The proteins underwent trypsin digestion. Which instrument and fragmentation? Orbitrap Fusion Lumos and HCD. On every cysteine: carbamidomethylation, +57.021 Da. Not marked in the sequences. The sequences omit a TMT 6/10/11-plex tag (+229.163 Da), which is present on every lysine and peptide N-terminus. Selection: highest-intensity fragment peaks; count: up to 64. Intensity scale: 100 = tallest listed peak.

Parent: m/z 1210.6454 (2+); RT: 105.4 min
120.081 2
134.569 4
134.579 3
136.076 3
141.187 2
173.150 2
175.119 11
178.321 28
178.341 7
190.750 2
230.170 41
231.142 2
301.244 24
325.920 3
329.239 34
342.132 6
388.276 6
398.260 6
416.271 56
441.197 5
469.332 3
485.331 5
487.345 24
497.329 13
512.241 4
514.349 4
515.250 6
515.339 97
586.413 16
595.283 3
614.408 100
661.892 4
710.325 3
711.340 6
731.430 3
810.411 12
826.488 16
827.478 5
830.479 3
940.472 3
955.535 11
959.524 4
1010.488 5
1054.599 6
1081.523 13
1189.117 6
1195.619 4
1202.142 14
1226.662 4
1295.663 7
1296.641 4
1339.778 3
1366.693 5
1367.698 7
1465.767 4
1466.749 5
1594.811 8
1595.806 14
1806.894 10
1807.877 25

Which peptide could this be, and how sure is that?
VSVVPDEVATIAAEVTSFSNR
ID confidence: confident
Not ruled out: none in contention

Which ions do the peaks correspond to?
614.408 b4, 515.339 b3, 416.271 b2, 230.170 cleaved tag, 329.239 b1, 301.244 a1, 487.345 a3, 826.488 b6, 586.413 a4, 1595.806 y15 iso1, 1202.142 precursor-NH3(2+), 497.329 b3-H2O, 1081.523 y10, 810.411 y7, 175.119 y1, 955.535 b7, 1806.894 y17, 1594.811 y15, 1367.698 y13 iso1, 1295.663 y12, 1054.599 b8, 711.340 y6, 342.132 PDE internal, 398.260 b2-H2O, 388.276 a2, 1010.488 y9, 1366.693 y13, 441.197 VPDE internal, 1465.767 y14, 1339.778 b11, 120.081 immonium F

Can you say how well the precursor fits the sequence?
Calculation gives m/z 1210.6472, hence an error of -1.5 ppm.

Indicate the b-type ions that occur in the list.
b1, b2, b3, b4, b6, b7, b8 and b11.

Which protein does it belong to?
FAD synthase (FLAD1, Q8NFF5), residues 149 to 169.